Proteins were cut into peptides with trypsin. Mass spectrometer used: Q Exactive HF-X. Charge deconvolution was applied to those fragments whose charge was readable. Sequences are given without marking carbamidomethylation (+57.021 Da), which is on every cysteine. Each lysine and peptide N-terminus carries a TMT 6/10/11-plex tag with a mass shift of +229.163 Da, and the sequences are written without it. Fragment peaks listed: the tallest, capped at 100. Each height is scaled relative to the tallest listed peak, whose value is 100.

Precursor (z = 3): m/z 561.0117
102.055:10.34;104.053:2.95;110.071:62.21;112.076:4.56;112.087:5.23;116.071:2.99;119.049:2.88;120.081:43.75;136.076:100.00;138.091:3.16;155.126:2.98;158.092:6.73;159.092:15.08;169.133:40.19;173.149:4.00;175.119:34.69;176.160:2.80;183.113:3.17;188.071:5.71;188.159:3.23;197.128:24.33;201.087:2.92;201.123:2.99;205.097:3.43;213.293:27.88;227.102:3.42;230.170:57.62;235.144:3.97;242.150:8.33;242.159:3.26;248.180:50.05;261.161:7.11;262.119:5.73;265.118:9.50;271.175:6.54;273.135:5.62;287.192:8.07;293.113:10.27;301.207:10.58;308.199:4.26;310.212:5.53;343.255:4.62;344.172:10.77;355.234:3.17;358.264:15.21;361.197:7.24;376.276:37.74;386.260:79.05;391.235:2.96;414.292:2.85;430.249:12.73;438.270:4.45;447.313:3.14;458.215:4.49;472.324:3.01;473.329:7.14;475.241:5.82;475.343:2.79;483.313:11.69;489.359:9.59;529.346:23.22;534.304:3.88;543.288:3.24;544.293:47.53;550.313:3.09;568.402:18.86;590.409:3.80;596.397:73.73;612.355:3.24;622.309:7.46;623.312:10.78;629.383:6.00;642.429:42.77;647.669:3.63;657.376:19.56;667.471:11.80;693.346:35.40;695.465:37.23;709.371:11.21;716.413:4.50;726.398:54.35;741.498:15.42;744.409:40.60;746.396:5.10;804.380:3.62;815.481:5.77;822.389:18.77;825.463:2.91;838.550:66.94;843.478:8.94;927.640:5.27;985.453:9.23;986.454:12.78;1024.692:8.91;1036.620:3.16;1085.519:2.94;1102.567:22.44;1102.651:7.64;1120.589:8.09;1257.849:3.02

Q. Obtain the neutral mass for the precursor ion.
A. A neutral mass of 1680.013 Da follows from (m/z − 1.00728) × 3.

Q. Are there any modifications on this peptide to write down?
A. Negative.

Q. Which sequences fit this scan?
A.
1. AENLSVPVIGALLR (confidence 0.99)

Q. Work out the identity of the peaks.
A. 175.12 y1; 472.32 y4; 529.35 y5; 642.43 y6; 741.50 y7; 838.55 y8; 301.21 b1; 430.25 b2; 544.29 b3; 657.38 b4; 744.41 b5; 843.48 b6; 158.09 y1-NH3; 271.18 y2-NH3; 726.40 b5-H2O; 825.46 b6-H2O; 629.38 a4; 716.41 a5; 815.48 a6; 242.15 internal-IGA; 310.21 internal-PVI; 355.23 internal-IGAL; 438.27 internal-PVIGA; 102.06 Imm-E; 112.09 Imm-R-NH3; 230.17 cleaved tag

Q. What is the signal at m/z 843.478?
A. The m/z 843.478 peak is b6, meaning the first 6 residues (AENLSV), charge 1+.

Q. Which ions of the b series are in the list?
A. b1, b2, b3, b4, b5 and b6.

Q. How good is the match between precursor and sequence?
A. Referenced to the computed m/z of 561.0118, the error is -0.3 ppm.